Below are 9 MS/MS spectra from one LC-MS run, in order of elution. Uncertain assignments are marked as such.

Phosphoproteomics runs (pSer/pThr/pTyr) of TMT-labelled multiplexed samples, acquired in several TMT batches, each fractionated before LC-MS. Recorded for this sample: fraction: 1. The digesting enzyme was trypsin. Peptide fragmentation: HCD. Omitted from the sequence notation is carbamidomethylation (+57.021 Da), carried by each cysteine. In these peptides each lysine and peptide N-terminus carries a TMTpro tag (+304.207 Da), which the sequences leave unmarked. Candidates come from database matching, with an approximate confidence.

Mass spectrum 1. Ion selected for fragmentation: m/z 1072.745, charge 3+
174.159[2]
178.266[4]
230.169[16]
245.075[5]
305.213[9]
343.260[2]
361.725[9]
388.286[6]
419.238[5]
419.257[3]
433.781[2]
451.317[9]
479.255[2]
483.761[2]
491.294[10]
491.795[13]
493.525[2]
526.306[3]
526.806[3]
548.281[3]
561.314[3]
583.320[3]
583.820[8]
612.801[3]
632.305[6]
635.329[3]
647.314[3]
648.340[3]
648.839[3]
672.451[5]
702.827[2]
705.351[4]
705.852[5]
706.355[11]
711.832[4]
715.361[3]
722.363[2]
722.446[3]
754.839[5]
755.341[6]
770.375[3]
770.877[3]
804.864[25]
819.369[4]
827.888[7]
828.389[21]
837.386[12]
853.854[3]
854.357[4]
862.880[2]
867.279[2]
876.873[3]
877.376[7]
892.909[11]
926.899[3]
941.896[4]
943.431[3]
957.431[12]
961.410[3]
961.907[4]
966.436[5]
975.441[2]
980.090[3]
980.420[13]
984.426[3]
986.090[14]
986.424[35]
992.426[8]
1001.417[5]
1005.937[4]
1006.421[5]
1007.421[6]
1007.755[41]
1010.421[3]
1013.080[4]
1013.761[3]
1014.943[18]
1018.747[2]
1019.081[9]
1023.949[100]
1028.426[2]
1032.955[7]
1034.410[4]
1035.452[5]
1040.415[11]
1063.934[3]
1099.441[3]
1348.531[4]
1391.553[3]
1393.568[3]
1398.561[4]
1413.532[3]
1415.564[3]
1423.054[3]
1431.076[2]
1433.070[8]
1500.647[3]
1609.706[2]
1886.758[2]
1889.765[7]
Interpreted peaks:
m/z 451.32: y1
m/z 722.45: y3
m/z 361.73: y3²⁺
m/z 419.24: y4²⁺
m/z 483.76: y5²⁺
m/z 548.28: y6²⁺
m/z 612.80: y7²⁺
m/z 853.85: y11²⁺
m/z 419.26: b1
m/z 635.33: b3
m/z 722.36: b4
m/z 837.39: b5
m/z 984.43: b6
m/z 1099.44: b7
m/z 647.31: y8-H3PO4²⁺
m/z 711.83: y9-H3PO4²⁺
m/z 804.86: y11-H3PO4²⁺
m/z 926.90: y13-H3PO4²⁺
m/z 819.37: b5-H2O
m/z 1035.45: b7-CH4SO
m/z 305.21: cleaved tag
m/z 854.36: y11²⁺ M+1
Best match: NSESDM[+15.9949]DS[+79.9663]EDGEES[+79.9663]EEEDRDK (very strong, 98%)
Mods: oxidation on M6, phosphorylation on S8 and phosphorylation on S14
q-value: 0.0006
Precursor neutral mass: 3215.213 Da
Residues the ladder does not order: S2-E3, S8-D10, G11-S14, R19-D20

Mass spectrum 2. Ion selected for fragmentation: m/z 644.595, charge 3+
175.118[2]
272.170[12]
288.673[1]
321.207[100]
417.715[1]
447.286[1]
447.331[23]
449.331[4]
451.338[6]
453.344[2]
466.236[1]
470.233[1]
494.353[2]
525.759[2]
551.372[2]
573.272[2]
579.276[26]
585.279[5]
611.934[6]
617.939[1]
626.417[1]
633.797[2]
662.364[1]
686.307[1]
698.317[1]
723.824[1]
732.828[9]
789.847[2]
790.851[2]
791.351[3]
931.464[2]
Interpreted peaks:
m/z 175.12: y1
m/z 272.17: y2
m/z 288.67: b2²⁺
m/z 417.72: b4²⁺
m/z 470.23: y4-H3PO4
m/z 686.31: y6-H3PO4
m/z 525.76: b6-H3PO4²⁺
m/z 633.80: b8-H3PO4²⁺
m/z 698.32: b9-H3PO4²⁺
m/z 611.93: precursor-H3PO4³⁺
Best match: RDEEFS[+79.9663]SEES[+79.9663]PR (moderate, 80%)
Precursor neutral mass: 1930.763 Da

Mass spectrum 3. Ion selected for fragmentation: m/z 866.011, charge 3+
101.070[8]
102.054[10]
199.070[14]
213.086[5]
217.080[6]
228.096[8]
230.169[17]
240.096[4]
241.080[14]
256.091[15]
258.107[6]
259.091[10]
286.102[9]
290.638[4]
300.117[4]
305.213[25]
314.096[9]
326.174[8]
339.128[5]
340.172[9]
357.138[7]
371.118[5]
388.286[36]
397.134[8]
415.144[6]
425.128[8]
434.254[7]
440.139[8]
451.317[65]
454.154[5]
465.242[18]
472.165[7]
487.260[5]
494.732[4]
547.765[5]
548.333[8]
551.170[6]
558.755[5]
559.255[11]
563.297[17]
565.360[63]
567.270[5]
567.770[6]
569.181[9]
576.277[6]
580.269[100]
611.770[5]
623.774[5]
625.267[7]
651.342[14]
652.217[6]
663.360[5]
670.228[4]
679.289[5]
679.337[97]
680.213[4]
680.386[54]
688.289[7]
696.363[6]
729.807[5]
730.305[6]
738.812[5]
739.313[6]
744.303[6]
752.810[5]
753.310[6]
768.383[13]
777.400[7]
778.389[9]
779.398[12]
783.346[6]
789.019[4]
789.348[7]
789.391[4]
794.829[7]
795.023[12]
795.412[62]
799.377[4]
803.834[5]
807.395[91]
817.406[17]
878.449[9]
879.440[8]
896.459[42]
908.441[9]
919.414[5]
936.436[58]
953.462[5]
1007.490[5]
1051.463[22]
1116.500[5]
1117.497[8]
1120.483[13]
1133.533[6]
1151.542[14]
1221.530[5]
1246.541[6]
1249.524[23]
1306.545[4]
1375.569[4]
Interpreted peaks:
m/z 451.32: y1
m/z 565.36: y2
m/z 680.39: y3
m/z 795.41: y4
m/z 896.46: y5
m/z 1249.52: y8
m/z 625.27: y8²⁺
m/z 465.24: b1
m/z 580.27: b2
m/z 679.34: b3
m/z 807.40: b4
m/z 936.44: b5
m/z 1051.46: b6
m/z 548.33: y2-NH3
m/z 663.36: y3-NH3
m/z 777.40: y4-H2O
m/z 778.39: y4-NH3
m/z 878.45: y5-H2O
m/z 879.44: y5-NH3
m/z 1007.49: y6-H2O
m/z 547.77: y7-H3PO4²⁺
m/z 1151.54: y8-H3PO4
m/z 576.28: y8-H3PO4²⁺
m/z 789.39: b4-H2O
m/z 919.41: b5-NH3
m/z 1120.48: b7-H3PO4
m/z 1306.55: b9-H3PO4
m/z 651.34: a3
m/z 779.40: a4
m/z 908.44: a5
m/z 199.07: TD-H2O internal
m/z 217.08: TD internal
m/z 240.10: QE-H2O internal
m/z 258.11: QE internal
m/z 101.07: imm. Q
m/z 102.05: imm. E
m/z 305.21: cleaved tag
Best match: CDVQEDS[+79.9663]EGS[+79.9663]ETDDNK (very strong, 98%)
Mods: phosphorylation on S7 and phosphorylation on S10
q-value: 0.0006
Precursor neutral mass: 2595.011 Da
Residues the ladder does not order: S7-E8, G9-E11

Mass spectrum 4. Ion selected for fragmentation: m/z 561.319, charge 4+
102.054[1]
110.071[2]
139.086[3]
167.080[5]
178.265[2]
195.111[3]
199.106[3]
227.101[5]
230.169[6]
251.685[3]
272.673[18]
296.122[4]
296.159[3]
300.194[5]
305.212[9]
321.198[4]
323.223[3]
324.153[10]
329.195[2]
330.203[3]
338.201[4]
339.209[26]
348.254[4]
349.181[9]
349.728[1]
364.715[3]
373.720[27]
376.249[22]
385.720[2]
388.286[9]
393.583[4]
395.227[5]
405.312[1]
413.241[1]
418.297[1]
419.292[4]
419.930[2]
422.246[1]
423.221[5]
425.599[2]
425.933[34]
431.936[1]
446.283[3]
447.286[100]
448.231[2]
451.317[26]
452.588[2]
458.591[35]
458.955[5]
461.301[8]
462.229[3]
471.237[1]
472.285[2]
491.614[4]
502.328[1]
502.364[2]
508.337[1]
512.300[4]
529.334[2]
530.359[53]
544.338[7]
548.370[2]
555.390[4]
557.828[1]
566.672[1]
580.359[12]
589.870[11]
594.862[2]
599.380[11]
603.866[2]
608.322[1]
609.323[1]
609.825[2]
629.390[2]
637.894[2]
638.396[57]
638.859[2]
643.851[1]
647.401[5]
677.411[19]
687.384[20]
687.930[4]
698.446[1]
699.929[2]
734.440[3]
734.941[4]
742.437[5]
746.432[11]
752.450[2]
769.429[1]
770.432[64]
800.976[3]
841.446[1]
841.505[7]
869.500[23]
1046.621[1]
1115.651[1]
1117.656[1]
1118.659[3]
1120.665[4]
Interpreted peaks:
m/z 451.32: y1
m/z 580.36: y2
m/z 677.41: y3
m/z 339.21: y3²⁺
m/z 638.86: y5²⁺
m/z 687.38: y6²⁺
m/z 458.59: y6³⁺
m/z 491.61: y7³⁺
m/z 376.25: b1
m/z 447.29: b2
m/z 544.34: b3
m/z 770.43: b5
m/z 869.50: b6
m/z 699.93: b8²⁺
m/z 330.20: y3-H2O²⁺
m/z 746.43: y4-H3PO4
m/z 373.72: y4-H3PO4²⁺
m/z 589.87: y5-H3PO4²⁺
m/z 638.40: y6-H3PO4²⁺
m/z 687.93: y7-H3PO4²⁺
m/z 752.45: y8-H3PO4²⁺
m/z 800.98: y9-H3PO4²⁺
m/z 841.45: y9-NH3²⁺
m/z 734.44: b9-H3PO4²⁺
m/z 348.25: a1
m/z 419.29: a2
m/z 742.44: a5
m/z 841.51: a6
m/z 195.11: PP internal
m/z 199.11: PE-CO internal
m/z 227.10: PE internal
m/z 324.15: PPE internal
m/z 423.22: PPEV internal
m/z 502.36: PK-CO internal
m/z 530.36: PK internal
m/z 102.05: imm. E
m/z 305.21: cleaved tag
m/z 734.94: b9-H3PO4²⁺ M+1
Best match: AAPPEVPKS[+79.9663]PEK (very strong, 99%)
Mods: phosphorylation on S9
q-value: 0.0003
Precursor neutral mass: 2241.247 Da
Residues the ladder does not order: P4-E5

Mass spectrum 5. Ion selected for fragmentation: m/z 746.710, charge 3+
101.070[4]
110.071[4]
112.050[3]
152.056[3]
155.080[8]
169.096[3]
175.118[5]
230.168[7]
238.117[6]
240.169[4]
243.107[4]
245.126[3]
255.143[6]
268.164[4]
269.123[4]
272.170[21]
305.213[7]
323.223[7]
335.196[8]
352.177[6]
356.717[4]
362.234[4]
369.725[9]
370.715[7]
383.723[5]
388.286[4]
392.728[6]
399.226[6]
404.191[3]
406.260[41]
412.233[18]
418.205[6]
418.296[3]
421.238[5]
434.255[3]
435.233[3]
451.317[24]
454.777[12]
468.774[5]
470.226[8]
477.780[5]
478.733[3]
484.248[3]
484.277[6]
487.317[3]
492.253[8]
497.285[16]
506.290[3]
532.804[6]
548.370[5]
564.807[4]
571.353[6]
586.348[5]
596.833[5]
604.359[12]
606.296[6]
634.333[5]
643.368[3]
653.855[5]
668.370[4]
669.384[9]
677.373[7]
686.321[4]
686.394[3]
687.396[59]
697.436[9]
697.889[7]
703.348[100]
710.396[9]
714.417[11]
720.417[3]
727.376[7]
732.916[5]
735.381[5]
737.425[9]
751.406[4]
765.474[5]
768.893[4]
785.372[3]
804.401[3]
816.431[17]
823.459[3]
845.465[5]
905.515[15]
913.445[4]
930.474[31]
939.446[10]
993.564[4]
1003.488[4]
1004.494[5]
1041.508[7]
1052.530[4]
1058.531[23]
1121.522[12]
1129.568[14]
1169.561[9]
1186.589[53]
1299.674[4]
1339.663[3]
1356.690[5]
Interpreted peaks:
m/z 175.12: y1
m/z 272.17: y2
m/z 435.23: y3
m/z 492.25: y4
m/z 606.30: y5
m/z 703.35: y6
m/z 352.18: y6²⁺
m/z 816.43: y7
m/z 930.47: y8
m/z 1058.53: y9
m/z 1129.57: y10
m/z 1186.59: y11
m/z 1299.67: y12
m/z 1356.69: y13
m/z 727.38: y14²⁺
m/z 406.26: b1
m/z 604.36: b3
m/z 785.37: b4
m/z 939.45: b6
m/z 1052.53: b7
m/z 255.14: y2-NH3
m/z 418.21: y3-NH3
m/z 238.12: y4-NH3²⁺
m/z 686.32: y6-NH3
m/z 913.45: y8-NH3
m/z 1041.51: y9-NH3
m/z 1169.56: y11-NH3
m/z 1339.66: y13-NH3
m/z 768.89: y15-H3PO4²⁺
m/z 586.35: b3-H2O
m/z 687.40: b4-H3PO4
m/z 155.08: PG internal
m/z 243.11: QN internal
m/z 268.16: PGL internal
m/z 269.12: PNG internal
m/z 101.07: imm. Q
m/z 305.21: cleaved tag
Best match: TPTT[+79.9663]PGLGAQNLPNGYPR (very strong, 98%)
Mods: phosphorylation on T4
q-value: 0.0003
Precursor neutral mass: 2237.108 Da
Residues the ladder does not order: P2-T3

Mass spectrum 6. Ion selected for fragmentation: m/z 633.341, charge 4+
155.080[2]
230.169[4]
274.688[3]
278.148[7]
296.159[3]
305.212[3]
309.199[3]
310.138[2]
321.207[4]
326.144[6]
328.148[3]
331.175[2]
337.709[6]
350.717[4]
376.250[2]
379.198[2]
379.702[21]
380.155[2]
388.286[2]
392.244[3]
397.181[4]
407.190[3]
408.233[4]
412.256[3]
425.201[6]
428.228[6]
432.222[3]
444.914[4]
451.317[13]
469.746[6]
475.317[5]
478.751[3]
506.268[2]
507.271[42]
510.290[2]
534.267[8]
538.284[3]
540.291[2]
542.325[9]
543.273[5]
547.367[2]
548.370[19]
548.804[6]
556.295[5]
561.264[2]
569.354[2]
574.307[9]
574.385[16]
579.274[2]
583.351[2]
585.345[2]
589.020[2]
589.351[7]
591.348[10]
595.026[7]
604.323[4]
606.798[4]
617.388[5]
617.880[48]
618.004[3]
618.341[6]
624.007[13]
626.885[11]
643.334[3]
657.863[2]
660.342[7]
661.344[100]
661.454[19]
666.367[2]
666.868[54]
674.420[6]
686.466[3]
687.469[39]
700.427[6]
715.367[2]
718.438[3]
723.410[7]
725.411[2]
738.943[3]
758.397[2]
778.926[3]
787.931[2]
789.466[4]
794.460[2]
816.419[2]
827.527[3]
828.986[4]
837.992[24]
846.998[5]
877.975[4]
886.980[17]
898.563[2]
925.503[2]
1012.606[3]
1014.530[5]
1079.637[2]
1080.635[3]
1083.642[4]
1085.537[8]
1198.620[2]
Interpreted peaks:
m/z 451.32: y1
m/z 661.45: y3
m/z 925.50: y5
m/z 618.34: y8²⁺
m/z 666.87: y9²⁺
m/z 444.91: y9³⁺
m/z 723.41: y10²⁺
m/z 787.93: y11²⁺
m/z 886.98: y13²⁺
m/z 624.01: y14³⁺
m/z 392.24: b1
m/z 507.27: b2
m/z 604.32: b3
m/z 661.34: b4
m/z 758.40: b5
m/z 1085.54: b8
m/z 1198.62: b9
m/z 827.53: y5-H3PO4
m/z 569.35: y8-H3PO4²⁺
m/z 617.88: y9-H3PO4²⁺
m/z 657.86: y9-H2O²⁺
m/z 674.42: y10-H3PO4²⁺
m/z 738.94: y11-H3PO4²⁺
m/z 778.93: y11-H2O²⁺
m/z 789.47: y12-H3PO4²⁺
m/z 837.99: y13-H3PO4²⁺
m/z 877.98: y13-H2O²⁺
m/z 643.33: b4-H2O
m/z 155.08: PG internal
m/z 278.15: PPT-H2O internal
m/z 296.16: PPT internal
m/z 310.14: PTE-H2O internal
m/z 328.15: PTE internal
m/z 408.23: PGPR internal
m/z 425.20: PPTE internal
m/z 538.28: PPTEI internal
m/z 579.27: PGPPTE internal
m/z 305.21: cleaved tag
Best match: SDPGPPTEIPGPRPS[+79.9663]PLK (strong, 95%)
Mods: phosphorylation on S15
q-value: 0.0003
Precursor neutral mass: 2529.335 Da
Residues the ladder does not order: P6-T7, G11-R13, P14-S15, P16-L17

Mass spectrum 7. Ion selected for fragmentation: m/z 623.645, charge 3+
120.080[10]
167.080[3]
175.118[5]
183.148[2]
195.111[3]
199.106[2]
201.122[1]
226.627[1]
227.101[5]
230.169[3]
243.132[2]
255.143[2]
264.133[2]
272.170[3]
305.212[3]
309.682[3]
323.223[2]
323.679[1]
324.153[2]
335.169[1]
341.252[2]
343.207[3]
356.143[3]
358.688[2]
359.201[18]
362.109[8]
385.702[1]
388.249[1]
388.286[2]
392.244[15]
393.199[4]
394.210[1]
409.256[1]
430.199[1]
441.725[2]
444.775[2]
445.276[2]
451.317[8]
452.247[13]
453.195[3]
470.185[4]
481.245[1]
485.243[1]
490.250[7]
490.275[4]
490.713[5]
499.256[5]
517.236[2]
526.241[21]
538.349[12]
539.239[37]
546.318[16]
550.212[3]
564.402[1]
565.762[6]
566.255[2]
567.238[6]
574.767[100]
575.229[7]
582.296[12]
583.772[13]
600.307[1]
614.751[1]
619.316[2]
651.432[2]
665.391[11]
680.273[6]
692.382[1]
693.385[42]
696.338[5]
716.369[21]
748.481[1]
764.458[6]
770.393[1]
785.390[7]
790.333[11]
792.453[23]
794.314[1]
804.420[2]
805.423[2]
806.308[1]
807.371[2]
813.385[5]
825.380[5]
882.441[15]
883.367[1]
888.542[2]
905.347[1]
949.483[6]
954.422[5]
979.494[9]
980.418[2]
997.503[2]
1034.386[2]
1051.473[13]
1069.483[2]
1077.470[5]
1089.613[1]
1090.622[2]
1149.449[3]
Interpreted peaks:
m/z 175.12: y1
m/z 272.17: y2
m/z 343.21: y3
m/z 490.28: y4
m/z 619.32: y5
m/z 716.37: y6
m/z 358.69: y6²⁺
m/z 883.37: y7
m/z 980.42: y8
m/z 490.71: y8²⁺
m/z 1077.47: y9
m/z 539.24: y9²⁺
m/z 392.24: b1
m/z 546.32: b3
m/z 693.39: b4
m/z 792.45: b5
m/z 255.14: y2-NH3
m/z 785.39: y7-H3PO4
m/z 393.20: y7-H3PO4²⁺
m/z 882.44: y8-H3PO4
m/z 441.73: y8-H3PO4²⁺
m/z 979.49: y9-H3PO4
m/z 490.25: y9-H3PO4²⁺
m/z 665.39: a4
m/z 764.46: a5
m/z 362.11: PPS[+79.9663] internal
m/z 120.08: imm. F
m/z 305.21: cleaved tag
Best match: SPGFVPPS[+79.9663]PEFAPR (very strong, 99%)
Mods: phosphorylation on S8
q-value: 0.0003
Precursor neutral mass: 1867.913 Da
Residues the ladder does not order: P2-G3

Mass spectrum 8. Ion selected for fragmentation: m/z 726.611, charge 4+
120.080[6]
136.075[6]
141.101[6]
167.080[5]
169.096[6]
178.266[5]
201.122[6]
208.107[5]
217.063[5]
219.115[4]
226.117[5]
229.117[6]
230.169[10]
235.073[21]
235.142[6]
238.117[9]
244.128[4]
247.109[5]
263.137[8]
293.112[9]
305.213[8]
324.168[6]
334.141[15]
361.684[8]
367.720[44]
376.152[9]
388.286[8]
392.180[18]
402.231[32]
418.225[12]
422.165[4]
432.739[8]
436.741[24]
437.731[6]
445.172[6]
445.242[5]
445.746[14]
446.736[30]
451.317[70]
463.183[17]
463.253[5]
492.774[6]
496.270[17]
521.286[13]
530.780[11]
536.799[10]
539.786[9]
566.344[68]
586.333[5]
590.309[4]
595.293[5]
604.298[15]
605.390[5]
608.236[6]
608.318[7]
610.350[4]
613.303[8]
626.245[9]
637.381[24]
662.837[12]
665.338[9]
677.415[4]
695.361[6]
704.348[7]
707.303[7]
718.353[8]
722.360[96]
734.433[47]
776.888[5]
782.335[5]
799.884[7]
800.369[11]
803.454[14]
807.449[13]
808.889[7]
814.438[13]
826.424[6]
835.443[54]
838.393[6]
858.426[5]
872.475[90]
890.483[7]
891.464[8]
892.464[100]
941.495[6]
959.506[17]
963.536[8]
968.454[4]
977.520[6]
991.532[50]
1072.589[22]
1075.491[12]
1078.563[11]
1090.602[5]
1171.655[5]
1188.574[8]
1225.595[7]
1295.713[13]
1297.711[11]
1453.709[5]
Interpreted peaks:
m/z 451.32: y1
m/z 566.34: y2
m/z 637.38: y3
m/z 734.43: y4
m/z 367.72: y4²⁺
m/z 1075.49: y7
m/z 1188.57: y8
m/z 521.29: b2
m/z 608.32: b3
m/z 665.34: b4
m/z 722.36: b5
m/z 835.44: b6
m/z 892.46: b7
m/z 991.53: b8
m/z 1078.56: b9
m/z 1225.60: b10
m/z 1453.71: b12
m/z 803.45: y5-H3PO4
m/z 402.23: y5-H3PO4²⁺
m/z 890.48: y6-H3PO4
m/z 445.75: y6-H3PO4²⁺
m/z 977.52: y7-H3PO4
m/z 1090.60: y8-H3PO4
m/z 590.31: b3-H2O
m/z 704.35: b5-H2O
m/z 807.45: a6
m/z 963.54: a8
m/z 141.10: PA-CO internal
m/z 169.10: PA internal
m/z 201.12: LS internal
m/z 217.06: SM[+15.9949]-H2O internal
m/z 219.12: M[+15.9949]V-CO internal
m/z 226.12: GVS-H2O internal
m/z 229.12: VE internal
m/z 235.07: SM[+15.9949] internal
m/z 235.14: YV-CO internal
m/z 244.13: GVS internal
m/z 247.11: M[+15.9949]V internal
m/z 263.14: YV internal
m/z 293.11: EY internal
m/z 334.14: VSM[+15.9949] internal
m/z 376.15: M[+15.9949]VE internal
m/z 392.18: VEY internal
m/z 463.18: SM[+15.9949]VE internal
m/z 463.25: YVLS internal
m/z 136.08: imm. Y
m/z 305.21: cleaved tag
Best match: SESGGLGVSM[+15.9949]VEYVLSSS[+79.9663]PADK (very strong, 99%)
Mods: oxidation on M10 and phosphorylation on S18
Precursor neutral mass: 2902.415 Da
Residues the ladder does not order: S1-E2, V11-E12, Y13-V14, S16-S18

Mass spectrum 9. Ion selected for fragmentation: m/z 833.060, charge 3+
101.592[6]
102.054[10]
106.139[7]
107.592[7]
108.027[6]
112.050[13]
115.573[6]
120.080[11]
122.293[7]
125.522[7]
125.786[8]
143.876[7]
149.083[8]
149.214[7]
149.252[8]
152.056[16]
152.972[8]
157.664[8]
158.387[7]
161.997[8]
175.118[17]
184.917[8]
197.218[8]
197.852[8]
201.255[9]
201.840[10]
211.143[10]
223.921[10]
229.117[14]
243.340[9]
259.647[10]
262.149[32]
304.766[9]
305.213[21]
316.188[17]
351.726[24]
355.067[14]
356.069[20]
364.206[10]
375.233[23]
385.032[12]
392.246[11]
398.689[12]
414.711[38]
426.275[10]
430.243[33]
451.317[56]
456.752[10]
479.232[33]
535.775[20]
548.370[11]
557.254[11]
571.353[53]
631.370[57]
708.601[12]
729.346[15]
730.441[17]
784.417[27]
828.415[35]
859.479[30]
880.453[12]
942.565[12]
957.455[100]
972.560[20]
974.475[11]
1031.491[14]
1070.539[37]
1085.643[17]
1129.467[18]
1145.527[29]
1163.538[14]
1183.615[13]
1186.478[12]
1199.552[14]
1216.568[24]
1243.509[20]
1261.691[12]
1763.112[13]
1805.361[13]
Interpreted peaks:
m/z 175.12: y1
m/z 262.15: y2
m/z 375.23: y3
m/z 571.35: y5
m/z 1129.47: y10
m/z 1186.48: y11
m/z 1243.51: y12
m/z 392.25: b1
m/z 729.35: b4
m/z 828.42: b5
m/z 957.46: b6
m/z 1070.54: b7
m/z 1183.62: b8
m/z 974.48: y9-H3PO4
m/z 1031.49: y10-H3PO4
m/z 1145.53: y12-H3PO4
m/z 1216.57: y13-H3PO4
m/z 631.37: b4-H3PO4
m/z 730.44: b5-H3PO4
m/z 859.48: b6-H3PO4
m/z 972.56: b7-H3PO4
m/z 1085.64: b8-H3PO4
m/z 229.12: VE internal
m/z 102.05: imm. E
m/z 305.21: cleaved tag
Best match: SGS[+79.9663]IVELLAGGGSSCS[+79.9663]PVLSR (weak, 60%); alternatively SGS[+79.9663]IVELLAGGGSS[+79.9663]CSPVLSR (very weak, 15%); alternatively S[+79.9663]GSIVELLAGGGSSCS[+79.9663]PVLSR (very weak, 10%); alternatively SGS[+79.9663]IVELLAGGGS[+79.9663]SCSPVLSR (very weak, 5%)
Precursor neutral mass: 2496.158 Da